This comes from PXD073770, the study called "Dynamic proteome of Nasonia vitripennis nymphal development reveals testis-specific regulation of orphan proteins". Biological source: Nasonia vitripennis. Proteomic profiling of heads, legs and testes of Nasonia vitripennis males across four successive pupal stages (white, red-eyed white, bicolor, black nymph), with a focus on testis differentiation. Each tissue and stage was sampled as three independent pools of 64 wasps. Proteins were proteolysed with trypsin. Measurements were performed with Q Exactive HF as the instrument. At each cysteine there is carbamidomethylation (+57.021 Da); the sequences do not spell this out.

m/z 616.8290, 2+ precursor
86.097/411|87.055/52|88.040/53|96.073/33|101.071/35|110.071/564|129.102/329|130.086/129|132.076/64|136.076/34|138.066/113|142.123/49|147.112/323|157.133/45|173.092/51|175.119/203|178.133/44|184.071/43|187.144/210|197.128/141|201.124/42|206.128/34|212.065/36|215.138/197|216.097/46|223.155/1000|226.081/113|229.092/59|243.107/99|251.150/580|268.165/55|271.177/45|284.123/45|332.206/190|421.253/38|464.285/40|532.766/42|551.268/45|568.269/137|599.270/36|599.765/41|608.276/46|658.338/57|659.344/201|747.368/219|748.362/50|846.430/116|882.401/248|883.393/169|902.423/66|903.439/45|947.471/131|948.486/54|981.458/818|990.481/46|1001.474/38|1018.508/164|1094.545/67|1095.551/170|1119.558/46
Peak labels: 86.097 = Imm-L/I, 129.102 = y1-H2O, 147.112 = y1, 747.368 = y6, 187.144 = a2, 215.138 = b2, 1018.508 = y9, 197.128 = b2-H2O, 947.471 = y8, 130.086 = y1-NH3, 846.430 = y7, 268.165 = b3-H2O, 87.055 = Imm-N, 1119.558 = y10, 1001.474 = y9-NH3, 101.071 = Imm-Q
Best hit: ITATVNTQEQK
ID confidence: 99%
Formula: C51H89N15O20 | Share of listed intensity explained: 30% | Bond coverage: 6 of 10 | Organism: Nasonia vitripennis | Precursor neutral mass: 1231.643 Da